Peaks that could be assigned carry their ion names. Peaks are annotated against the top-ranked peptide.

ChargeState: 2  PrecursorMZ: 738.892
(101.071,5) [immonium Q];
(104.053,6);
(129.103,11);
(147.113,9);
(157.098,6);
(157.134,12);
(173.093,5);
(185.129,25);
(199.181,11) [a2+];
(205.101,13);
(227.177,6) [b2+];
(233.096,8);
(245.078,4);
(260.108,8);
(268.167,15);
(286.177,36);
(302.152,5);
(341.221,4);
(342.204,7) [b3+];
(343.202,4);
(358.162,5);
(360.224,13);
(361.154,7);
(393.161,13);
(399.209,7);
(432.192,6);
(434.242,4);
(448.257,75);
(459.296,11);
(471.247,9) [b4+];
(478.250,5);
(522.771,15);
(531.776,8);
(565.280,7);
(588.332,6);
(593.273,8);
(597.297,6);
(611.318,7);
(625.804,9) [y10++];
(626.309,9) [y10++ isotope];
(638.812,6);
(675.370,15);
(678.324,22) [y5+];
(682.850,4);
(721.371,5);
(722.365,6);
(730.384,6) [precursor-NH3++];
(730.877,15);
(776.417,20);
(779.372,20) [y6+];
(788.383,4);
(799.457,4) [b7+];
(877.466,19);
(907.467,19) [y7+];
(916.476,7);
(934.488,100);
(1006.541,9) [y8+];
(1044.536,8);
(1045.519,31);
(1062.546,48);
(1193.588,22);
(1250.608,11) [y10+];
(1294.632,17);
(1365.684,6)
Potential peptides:
#1 IIDEVKTPQDRY	0.50
#2 LIDEVKTPQDRY	0.50
The I/L forms fit the peaks equally well.
Probably co-isolated: IATMQGTTSEVNVK (2+, m/z 739.88): 147.113 -> y1+ | 185.129 -> b2+ | 286.177 -> b3+ | 360.224 -> y3+ | 459.296 -> y4+ | 675.370 -> y6+ | 776.417 -> y7+ | 877.466 -> y8+ | 934.488 -> y9+ | 1062.546 -> y10+ | 1193.588 -> y11+ | 1294.632 -> y12+ | 1365.684 -> y13+

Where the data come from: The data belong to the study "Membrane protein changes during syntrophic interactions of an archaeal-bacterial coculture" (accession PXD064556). The study's record names Nitratidesulfovibrio vulgaris str. Hildenborough and Methanococcus maripaludis S2. Recorded for this sample: material: whole cells; medium: CCMA medium, anaerobic, 37 °C; time: stationary phase. Enzyme: trypsin. How were the spectra acquired? On Orbitrap Exploris 480, using HCD.